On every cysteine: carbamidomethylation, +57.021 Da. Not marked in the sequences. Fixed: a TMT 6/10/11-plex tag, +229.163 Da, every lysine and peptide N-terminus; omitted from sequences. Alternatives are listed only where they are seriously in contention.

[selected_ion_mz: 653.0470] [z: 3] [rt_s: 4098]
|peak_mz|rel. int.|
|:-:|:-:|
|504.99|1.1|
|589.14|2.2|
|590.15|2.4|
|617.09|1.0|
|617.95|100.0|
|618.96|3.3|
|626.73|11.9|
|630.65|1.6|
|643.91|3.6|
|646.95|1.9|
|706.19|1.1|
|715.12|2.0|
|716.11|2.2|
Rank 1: RPGQSPFSPEVVAK, about even
Annotation: no ion series assigned

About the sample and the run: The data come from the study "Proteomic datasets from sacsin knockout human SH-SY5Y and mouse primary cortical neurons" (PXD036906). The sample material stems from Mus musculus. Protease for the digest: trypsin. MS2 fragmentation method: CID. Expect fragment mass errors of up to 0.5 m/z.